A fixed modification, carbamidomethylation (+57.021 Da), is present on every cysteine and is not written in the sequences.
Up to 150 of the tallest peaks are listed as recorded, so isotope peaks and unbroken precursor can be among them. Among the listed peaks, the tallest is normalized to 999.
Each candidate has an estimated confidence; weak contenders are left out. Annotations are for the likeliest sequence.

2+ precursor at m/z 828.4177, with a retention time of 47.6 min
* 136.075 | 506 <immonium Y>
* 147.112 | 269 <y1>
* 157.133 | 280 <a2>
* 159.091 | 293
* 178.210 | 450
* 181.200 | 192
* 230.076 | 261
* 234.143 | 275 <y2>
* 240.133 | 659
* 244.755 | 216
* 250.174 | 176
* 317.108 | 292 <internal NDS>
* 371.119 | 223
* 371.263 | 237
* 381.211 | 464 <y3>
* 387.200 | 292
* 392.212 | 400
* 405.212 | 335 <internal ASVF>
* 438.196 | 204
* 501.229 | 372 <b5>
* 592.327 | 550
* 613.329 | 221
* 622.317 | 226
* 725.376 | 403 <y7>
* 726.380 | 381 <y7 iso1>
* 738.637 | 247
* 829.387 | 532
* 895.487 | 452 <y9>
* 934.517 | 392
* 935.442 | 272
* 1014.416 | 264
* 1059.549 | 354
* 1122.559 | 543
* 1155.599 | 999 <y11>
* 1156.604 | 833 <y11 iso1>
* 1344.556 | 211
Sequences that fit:
1) LANDSPYGLSASVFSK 90%
Molecular formula: C74H114N18O25
Calculated monoisotopic mass: 1654.8203 Da
Mass error: +0.4 ppm
Share of listed intensity explained: 44%
Bonds covered: 6 of 15
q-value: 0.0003
Taxon: Mycolicibacterium smegmatis
Neutral mass: 1654.821 Da
Residues the ladder does not order: L1-S5, P6-Y7, G8-L9, S10-V13

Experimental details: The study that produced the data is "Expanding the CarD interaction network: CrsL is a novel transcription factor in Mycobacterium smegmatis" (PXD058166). The sample is from Mycolicibacterium smegmatis. Recorded for this sample: material: cells; genotype: ApeB-FLAG; treatment: anhydrotetracycline induction; dose: 10 ng/mL anhydrotetracycline; time: stationary phase (24 h); medium: Middlebrook 7H9 with 0.2% glycerol and 0.05% Tween 80; extract: anti-FLAG immunoprecipitation eluate. The protease used was trypsin. Mass spectrometer Orbitrap Fusion Lumos, fragmentation HCD.